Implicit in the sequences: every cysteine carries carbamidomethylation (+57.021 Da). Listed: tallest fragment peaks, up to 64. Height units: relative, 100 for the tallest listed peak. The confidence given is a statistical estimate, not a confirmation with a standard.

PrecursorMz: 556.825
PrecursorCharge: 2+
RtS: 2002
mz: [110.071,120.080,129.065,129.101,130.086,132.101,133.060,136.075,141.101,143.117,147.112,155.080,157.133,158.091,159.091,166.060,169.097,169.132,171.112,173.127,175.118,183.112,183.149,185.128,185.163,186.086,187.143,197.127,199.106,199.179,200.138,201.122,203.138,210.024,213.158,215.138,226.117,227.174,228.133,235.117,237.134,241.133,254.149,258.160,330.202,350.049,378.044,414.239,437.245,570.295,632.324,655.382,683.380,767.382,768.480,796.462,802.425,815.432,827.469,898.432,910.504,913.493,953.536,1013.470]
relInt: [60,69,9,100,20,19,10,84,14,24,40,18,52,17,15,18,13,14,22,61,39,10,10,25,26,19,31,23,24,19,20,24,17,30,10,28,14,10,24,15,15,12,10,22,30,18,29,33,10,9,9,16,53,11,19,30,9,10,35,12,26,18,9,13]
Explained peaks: [(132.101, "y1"), (185.128, "y2-H2O"), (203.138, "y2"), (570.295, "b5"), (655.382, "a6"), (683.380, "b6"), (796.462, "b7"), (910.504, "b8")]
Proposed sequence: NTRPTIINAL
Match probability: 0.80
Could also be: none in contention

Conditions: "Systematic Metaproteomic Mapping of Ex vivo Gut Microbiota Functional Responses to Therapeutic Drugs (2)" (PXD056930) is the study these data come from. Sample conditions: organism: human gut metagenome; material: feces (ex vivo cultured gut microbiota). Cleaved with trypsin. The spectra come from Orbitrap Exploris 480, and fragmentation was by HCD.